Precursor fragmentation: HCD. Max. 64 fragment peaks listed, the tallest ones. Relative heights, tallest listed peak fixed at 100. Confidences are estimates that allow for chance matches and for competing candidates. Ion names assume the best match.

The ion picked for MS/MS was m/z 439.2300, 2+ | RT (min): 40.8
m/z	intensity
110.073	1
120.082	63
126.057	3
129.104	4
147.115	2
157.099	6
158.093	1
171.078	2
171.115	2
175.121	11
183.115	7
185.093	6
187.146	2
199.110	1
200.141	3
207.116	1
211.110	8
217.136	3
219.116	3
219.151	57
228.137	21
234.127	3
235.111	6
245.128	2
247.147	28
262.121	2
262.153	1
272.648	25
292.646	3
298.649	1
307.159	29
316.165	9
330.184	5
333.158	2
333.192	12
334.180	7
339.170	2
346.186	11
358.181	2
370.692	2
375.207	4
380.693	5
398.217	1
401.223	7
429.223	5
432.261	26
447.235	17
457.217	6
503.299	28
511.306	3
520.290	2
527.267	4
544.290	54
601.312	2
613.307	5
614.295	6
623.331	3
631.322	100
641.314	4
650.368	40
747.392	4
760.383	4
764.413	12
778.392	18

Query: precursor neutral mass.
The value is 876.445 Da, the product of (m/z − 1.00728) and 2.

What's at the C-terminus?
Arginine (R)

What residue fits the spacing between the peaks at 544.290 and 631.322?
The interval measures 87.032 and matches serine (S), residue mass 87.032.

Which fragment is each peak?
175.12 -> y1; 346.19 -> y3; 447.24 -> y4; 544.29 -> y5; 272.65 -> y5^2; 631.32 -> y6; 316.17 -> y6^2; 778.39 -> y7; 247.15 -> b2; 334.18 -> b3; 158.09 -> y1-NH3; 429.22 -> y4-H2O; 527.27 -> y5-NH3; 613.31 -> y6-H2O; 614.30 -> y6-NH3; 307.16 -> y6-H2O^2; 760.38 -> y7-H2O; 380.69 -> y7-H2O^2; 219.15 -> a2; 157.10 -> internal SP-CO; 171.12 -> internal PT-CO; 185.09 -> internal SP; 199.11 -> internal PT; 207.12 -> internal FS-CO; 235.11 -> internal FS; 120.08 -> imm(F)

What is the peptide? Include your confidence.
* VFSPTGNR - 99%